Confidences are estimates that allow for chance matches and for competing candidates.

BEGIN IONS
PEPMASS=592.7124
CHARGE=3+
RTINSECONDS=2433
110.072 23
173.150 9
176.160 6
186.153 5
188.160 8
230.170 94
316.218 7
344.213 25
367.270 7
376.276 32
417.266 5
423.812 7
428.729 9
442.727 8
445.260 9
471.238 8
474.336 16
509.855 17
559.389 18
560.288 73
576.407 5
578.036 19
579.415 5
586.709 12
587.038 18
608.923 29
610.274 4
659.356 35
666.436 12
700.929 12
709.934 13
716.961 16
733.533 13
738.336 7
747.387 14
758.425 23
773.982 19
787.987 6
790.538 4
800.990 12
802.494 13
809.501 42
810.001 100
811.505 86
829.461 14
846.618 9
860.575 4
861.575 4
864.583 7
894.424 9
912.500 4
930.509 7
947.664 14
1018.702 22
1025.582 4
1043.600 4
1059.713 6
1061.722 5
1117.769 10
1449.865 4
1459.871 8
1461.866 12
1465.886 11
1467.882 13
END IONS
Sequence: [+229.1629]-NTDVVATLK[+229.1629]K[+229.1629] (very high, 99%)
Modifications: a TMT 6/10/11-plex tag on the N-terminus, a TMT 6/10/11-plex tag on K9 and a TMT 6/10/11-plex tag on K10 | Formula: C71[13C]12H145N16[15N]3O22 | Precursor error: +1.6 ppm | Intensity explained: 53% | Cleavages seen: 9 of 9 | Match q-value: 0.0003 | Precursor neutral mass: 1775.115 Da | Stretches of unproven order: none
What each peak is: tag ion at 230.170; a1 at 316.218; b1 at 344.213; y2 2+ at 367.270; y1 at 376.276; a2 at 417.266; y3 2+ at 423.812; b2 at 445.260; y4 2+ at 474.336; y5 2+ at 509.855; y6 2+ at 559.389; b3 at 560.288; precursor-H2O 3+ at 586.709; precursor-NH3 3+ at 587.038; y7 2+ at 608.923; b4 at 659.356; y8 2+ at 666.436; b9 2+ at 700.929; y9 2+ at 716.961; y2 at 733.533; b5 at 758.425; b6 at 829.461; y3 at 846.618; b7-H2O at 912.500; b7 at 930.509; y4 at 947.664; y5 at 1018.702; b8-H2O at 1025.582; b8 at 1043.600; y6 at 1117.769

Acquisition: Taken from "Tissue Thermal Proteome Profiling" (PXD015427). The sample analysed here came from Rattus norvegicus. Proteins were proteolysed with trypsin. MS2 spectra: HCD, acquired on Q Exactive.